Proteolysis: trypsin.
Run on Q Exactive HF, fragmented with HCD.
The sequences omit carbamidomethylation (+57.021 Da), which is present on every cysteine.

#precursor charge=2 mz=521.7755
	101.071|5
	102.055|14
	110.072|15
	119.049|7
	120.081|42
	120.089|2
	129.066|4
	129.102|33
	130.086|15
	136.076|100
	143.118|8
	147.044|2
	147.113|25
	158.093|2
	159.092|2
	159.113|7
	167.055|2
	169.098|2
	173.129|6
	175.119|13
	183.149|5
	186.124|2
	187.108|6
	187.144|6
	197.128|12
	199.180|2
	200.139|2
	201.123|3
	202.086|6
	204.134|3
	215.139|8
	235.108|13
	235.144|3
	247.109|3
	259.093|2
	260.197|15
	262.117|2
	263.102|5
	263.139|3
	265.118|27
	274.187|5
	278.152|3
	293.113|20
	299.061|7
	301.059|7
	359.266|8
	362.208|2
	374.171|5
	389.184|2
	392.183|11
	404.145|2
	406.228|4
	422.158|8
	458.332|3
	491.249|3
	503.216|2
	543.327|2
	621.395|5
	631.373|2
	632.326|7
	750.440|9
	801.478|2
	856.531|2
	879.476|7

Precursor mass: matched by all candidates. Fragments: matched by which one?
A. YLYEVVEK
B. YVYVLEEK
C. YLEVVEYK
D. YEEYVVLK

The answer is D. Series b and y, matched ions: 2 for A, 3 for B, 2 for C and 9 for D.

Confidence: 99%
Peak identities: imm. Y at 136.076 | y1-H2O at 129.102 | a2 at 265.118 | y1 at 147.113 | b2 at 293.113 | y2 at 260.197 | y1-NH3 at 130.086 | imm. E at 102.055 | EYV internal at 392.183 | y6 at 750.440 | b3 at 422.158 | y3 at 359.266 | y7 at 879.476 | EYV-H2O internal at 374.171 | y5 at 621.395 | YV-CO internal at 235.144 | YV internal at 263.139 | EYVV internal at 491.249 | y4 at 458.332 | YVV internal at 362.208 | EE internal at 259.093 | b3-H2O at 404.145